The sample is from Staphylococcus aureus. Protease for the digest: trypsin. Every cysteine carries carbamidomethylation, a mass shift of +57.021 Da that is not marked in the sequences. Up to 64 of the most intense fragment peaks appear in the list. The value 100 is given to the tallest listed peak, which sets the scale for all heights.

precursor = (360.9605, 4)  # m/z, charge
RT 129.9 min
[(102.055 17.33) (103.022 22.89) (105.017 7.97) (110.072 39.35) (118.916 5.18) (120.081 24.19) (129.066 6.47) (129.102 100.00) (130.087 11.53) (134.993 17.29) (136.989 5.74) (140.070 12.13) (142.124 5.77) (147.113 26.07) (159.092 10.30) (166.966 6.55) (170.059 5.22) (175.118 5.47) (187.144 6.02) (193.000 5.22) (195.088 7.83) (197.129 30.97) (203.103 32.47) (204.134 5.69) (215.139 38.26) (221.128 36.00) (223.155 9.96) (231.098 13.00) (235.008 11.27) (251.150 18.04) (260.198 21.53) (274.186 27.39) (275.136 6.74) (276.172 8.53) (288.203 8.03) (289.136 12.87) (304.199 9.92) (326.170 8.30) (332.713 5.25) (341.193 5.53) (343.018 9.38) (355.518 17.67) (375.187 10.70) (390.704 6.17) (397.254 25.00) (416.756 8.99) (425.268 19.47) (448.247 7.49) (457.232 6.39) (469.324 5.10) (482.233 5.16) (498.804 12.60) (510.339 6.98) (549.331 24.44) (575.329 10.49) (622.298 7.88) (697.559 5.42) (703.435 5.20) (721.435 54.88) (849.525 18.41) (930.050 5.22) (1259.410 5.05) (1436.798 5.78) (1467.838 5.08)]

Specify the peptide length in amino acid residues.
It contains 13 residues.

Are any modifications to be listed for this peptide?
Nope.

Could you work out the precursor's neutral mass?
Evaluating 4 × (m/z − 1.00728) gives 1439.813 Da.

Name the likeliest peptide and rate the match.
TEITFKGGPIHLK [confident, 99%]

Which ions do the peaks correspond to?
129.102 y1-H2O, 721.435 y7, 110.072 imm. H, 203.103 a2, 147.113 y1, 397.254 y3, 549.331 y10++, 120.081 imm. F, 260.198 y2, 425.268 y8++, 849.525 y8, 102.055 imm. E, 231.098 b2, 498.804 y9++, 130.087 y1-NH3, 304.199 y5++, 416.756 y8-NH3++, 326.170 b3-H2O, 510.339 y4, 332.713 y6++

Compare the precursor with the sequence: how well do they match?
Referenced to the computed m/z of 360.9607, the error is -0.5 ppm.

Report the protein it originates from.
Thiol peroxidase (tpx, P66954), residues 2 to 14.

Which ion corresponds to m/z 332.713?
mz=332.713; ion=y6++; description=the last 6 residues (GPIHLK), charge 2+

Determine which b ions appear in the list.
b2.